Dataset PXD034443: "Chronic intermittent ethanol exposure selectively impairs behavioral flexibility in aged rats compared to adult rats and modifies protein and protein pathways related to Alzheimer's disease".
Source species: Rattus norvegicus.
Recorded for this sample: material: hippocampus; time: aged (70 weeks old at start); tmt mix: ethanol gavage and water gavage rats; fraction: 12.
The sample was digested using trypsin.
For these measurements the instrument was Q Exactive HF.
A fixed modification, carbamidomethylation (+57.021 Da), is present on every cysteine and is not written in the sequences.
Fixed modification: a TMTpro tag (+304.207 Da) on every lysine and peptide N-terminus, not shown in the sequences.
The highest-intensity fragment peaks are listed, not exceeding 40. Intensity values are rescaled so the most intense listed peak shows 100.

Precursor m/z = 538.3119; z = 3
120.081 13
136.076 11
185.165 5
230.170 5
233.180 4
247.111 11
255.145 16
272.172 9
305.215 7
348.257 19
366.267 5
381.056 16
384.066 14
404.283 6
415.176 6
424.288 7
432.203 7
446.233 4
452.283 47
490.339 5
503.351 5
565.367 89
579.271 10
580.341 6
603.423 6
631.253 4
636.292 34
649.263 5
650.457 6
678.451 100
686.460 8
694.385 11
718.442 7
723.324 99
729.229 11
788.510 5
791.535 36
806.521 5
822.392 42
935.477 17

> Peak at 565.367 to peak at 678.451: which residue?
A residue mass of 113.084, that of leucine or isoleucine (L/I), matches the observed gap of 113.084.

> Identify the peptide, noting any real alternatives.
FIILVSGFCPR, probability 99%

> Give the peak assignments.
y2 +PR 272.172; y3 +C 432.203; y4 +F 579.271; y5 +G 636.292; y6 +S 723.324; y7 +V 822.392; y8 +L 935.477; b1 +F 452.283; b2 +I 565.367; b3 +I 678.451; b4 +L 791.535; y2-NH3 255.145; y3-NH3 415.176; a1 424.288; a3 650.457; imm. F 120.081; whole tag 305.215

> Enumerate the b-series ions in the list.
b1, b2, b3 and b4.

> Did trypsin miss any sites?
No.

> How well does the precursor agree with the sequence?
The calculated m/z equals 538.3117; accordingly, the error equals +0.4 ppm.

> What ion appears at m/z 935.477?
The signal at m/z 935.477 is annotated y8: the last 8 residues (LVSGFCPR), charge 1+.